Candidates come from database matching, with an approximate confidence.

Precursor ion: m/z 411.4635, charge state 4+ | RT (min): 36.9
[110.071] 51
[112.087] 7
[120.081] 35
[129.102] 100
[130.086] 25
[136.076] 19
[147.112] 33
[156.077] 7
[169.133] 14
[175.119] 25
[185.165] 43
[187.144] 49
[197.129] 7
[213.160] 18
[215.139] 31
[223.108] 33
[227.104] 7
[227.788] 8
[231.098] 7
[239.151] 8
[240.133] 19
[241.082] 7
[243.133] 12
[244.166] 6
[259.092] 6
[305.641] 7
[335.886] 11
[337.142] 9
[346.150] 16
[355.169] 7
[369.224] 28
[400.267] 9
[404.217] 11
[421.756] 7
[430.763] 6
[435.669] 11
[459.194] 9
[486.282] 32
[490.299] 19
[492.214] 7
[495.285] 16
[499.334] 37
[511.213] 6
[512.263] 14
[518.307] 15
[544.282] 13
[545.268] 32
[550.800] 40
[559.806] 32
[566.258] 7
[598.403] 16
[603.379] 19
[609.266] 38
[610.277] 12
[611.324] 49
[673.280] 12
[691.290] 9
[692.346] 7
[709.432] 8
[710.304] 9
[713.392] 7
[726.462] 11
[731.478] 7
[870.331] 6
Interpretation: ANHHGSSPEQVVRPK 99%
Mods: none
Molecular formula: C69H111N25O22
Backbone bonds with an ion: 7 of 14
Species: Mus musculus
Peak identities: 110.07 [immonium H], 112.09 [immonium R-NH3], 129.10 [y1-H2O], 130.09 [y1-NH3], 147.11 [y1], 231.10 [b7³⁺], 244.17 [y2], 337.14 [b7-H2O²⁺], 346.15 [b7²⁺], 400.27 [y3], 459.19 [b9²⁺], 499.33 [y4], 598.40 [y5], 673.28 [b7-H2O], 691.29 [b7], 709.43 [y6-NH3], 726.46 [y6]

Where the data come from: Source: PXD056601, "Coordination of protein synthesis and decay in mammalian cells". The sample comes from Mus musculus. Protease for the digest: trypsin. How were the spectra acquired? On Orbitrap Exploris 480, using HCD.